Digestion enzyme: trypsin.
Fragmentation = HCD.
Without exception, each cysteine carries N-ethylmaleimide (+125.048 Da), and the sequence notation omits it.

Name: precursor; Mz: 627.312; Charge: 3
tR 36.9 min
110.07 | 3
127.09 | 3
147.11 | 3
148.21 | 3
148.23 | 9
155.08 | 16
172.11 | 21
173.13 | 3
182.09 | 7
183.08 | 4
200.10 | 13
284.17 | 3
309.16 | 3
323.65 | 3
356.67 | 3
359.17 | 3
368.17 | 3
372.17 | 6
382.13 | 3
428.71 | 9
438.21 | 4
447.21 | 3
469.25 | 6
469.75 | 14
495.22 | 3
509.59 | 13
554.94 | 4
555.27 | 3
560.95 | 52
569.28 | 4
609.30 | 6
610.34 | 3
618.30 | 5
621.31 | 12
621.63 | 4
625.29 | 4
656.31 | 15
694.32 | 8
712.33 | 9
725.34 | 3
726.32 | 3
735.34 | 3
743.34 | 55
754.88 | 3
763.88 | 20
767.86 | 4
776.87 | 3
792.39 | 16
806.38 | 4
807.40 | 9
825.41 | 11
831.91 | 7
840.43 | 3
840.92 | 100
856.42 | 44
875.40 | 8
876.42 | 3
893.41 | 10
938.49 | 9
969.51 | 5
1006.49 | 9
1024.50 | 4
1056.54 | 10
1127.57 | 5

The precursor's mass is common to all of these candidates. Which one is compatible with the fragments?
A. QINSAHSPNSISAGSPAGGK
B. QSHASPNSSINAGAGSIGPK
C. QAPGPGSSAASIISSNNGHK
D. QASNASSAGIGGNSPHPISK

C = QAPGPGSSAASIISSNNGHK. Matched fragment ions of the b and y series: 2 for A, 2 for B, 16 for C and 4 for D.

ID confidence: 99%
Peak identities:
imm. H	110.07
int PG-CO	127.09
y(1)	147.11
int PG	155.08
a(2)	172.11
b(2)-H2O	182.09
b(2)-NH3	183.08
b(2)	200.10
y(2)	284.17
int PGPG	309.16
y(7)(2+)	372.17
y(8)(2+)	428.71
y(4)-NH3	438.21
y(18)(3+)	560.95
y(5)	569.28
prec-H2O(3+)	621.31
prec-NH3(3+)	621.63
y(6)	656.31
y(7)-H2O	725.34
b(9)-H2O	735.34
y(7)	743.34
y(16)-H2O(2+)	754.88
y(16)(2+)	763.88
y(17)(2+)	792.39
b(10)-H2O	806.38
y(18)-H2O(2+)	831.91
y(18)(2+)	840.92
y(8)	856.42
b(11)-H2O	893.41
y(9)	969.51
b(12)-H2O	1006.49
b(12)	1024.50
y(10)	1056.54
y(11)	1127.57